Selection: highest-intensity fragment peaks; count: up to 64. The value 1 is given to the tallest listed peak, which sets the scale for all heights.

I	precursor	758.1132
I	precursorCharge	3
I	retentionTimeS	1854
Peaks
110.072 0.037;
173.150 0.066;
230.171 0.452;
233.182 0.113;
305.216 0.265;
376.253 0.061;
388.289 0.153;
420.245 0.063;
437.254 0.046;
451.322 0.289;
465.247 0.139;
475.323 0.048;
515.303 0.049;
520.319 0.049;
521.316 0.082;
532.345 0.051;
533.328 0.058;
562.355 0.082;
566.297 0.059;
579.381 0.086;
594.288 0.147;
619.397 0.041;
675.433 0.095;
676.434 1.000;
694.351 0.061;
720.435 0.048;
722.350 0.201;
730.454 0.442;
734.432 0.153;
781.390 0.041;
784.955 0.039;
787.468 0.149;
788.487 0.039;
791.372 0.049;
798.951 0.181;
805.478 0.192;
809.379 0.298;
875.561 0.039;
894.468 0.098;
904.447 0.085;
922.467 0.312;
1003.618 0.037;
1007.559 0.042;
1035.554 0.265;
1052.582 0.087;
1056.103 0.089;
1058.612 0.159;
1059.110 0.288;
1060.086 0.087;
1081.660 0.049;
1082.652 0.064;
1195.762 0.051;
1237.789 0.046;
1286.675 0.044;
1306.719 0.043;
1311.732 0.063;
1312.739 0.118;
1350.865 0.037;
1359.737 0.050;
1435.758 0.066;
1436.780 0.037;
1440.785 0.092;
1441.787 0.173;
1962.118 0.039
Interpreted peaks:
  451.32 y1
  579.38 y2
  676.43 y3
  805.48 y4
  1237.79 y5
  619.40 y5^2
  1350.87 y6
  465.25 b1
  594.29 b2
  722.35 b3
  809.38 b4
  922.47 b5
  1035.55 b6
  734.43 b7^2
  798.95 b8^2
  562.36 y2-NH3
  787.47 y4-H2O
  791.37 b4-H2O
  437.25 a1
  566.30 a2
  694.35 a3
  781.39 a4
  894.47 a5
  1007.56 a6
  305.22 intact tag
Sequence: [TMTpro]-C[Carbamidomethyl]EQSLLK[TMTpro]EPQK[TMTpro]
Conf.: confident
Modifications: a TMTpro tag on the N-terminus, carbamidomethylation on C1, a TMTpro tag on K7 and a TMTpro tag on K11
Chemical formula: C81[13C]21H173N19[15N]6O29S
Theoretical neutral mass: 2271.3078 Da
Matched intensity: 54%
Bond coverage: 10 of 10
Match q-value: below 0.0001
Stretches of unproven order: none

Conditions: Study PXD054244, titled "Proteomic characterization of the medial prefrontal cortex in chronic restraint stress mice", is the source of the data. The sample is from Mus musculus. Recorded for this sample: material: medial prefrontal cortex. Proteins were subjected to digestion with trypsin. Instrument | Orbitrap Fusion Lumos.